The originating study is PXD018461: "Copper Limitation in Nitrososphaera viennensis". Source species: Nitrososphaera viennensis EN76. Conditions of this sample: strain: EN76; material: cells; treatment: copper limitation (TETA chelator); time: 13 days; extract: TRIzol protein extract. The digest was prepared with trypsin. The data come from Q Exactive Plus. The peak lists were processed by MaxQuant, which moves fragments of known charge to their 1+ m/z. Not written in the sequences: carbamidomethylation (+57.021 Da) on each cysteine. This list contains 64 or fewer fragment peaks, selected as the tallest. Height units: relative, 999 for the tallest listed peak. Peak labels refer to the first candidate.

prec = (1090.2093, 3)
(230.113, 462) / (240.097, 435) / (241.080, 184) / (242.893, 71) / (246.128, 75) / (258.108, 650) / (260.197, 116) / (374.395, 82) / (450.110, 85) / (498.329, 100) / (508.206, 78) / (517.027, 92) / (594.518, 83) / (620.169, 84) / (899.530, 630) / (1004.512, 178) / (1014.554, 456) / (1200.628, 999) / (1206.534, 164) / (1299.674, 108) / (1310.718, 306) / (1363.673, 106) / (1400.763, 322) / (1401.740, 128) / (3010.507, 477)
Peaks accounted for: 230.113 -> a2 | 240.097 -> b2-H2O | 241.080 -> b2-NH3 | 258.108 -> b2 | 260.197 -> y2 | 899.530 -> y9 | 1004.512 -> y27+++ | 1014.554 -> y10 | 1200.628 -> y11 | 1363.673 -> y24++ | 1400.763 -> y13
Peptide call: QEPSTYNYSQLEKDGKTVWDGVANNLALK [probable]
Molecular formula: C144H222N38O49
Precursor error: +0.4 ppm
Explained intensity: 70%
Bonds covered: 7 of 28
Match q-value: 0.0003
Protein match: EVE domain-containing protein (NVIE_027790, A0A060HUE9)
Location: 12-40
Species: Nitrososphaera viennensis
Observed mass: 3267.606 Da